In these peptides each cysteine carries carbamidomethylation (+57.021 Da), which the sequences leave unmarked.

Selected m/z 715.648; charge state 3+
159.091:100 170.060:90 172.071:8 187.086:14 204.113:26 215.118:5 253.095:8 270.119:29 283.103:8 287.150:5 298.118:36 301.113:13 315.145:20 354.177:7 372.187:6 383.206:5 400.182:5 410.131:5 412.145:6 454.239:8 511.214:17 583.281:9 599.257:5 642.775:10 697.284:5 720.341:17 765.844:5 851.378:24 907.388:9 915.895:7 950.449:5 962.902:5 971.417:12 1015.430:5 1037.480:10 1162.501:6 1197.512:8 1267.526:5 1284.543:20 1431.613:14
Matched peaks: Imm-W 159.091, internal-GN 172.071, y2-NH3 253.095, y2 270.119, a2 287.150, b2-NH3 298.118, internal-Q(deam)GN 301.113, b2 315.145, y3 383.206, internal-Q(deam)GNV 400.182, y4 454.239, y5 583.281, y10^2 599.257, y11^2 642.775, y6 720.341, y13^2 765.844, y7 851.378, y16-NH3^2 907.388, y16^2 915.895, y8 950.449, y17-NH3^2 971.417, y9 1037.480, y10 1197.512, y11-NH3 1267.526, y11 1284.543, y12 1431.613
Suggested sequence: WQQ(deam)GNVFSCSVMHEALHN (60%); else WQQGN(deam)VFSCSVMHEALHN (40%)
These differ only in where the modification sits.
Precursor neutral mass: 2143.922 Da

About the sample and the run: Biological source: Homo sapiens. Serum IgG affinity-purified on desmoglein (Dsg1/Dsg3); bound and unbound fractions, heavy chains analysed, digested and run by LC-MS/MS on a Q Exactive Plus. The sample: material: serum antibodies; clinical group: pemphigus; extract: desmoglein affinity-purified (bound) fraction; method: LC-MS/MS, Q Exactive Plus. The peptide ions were fragmented by HCD.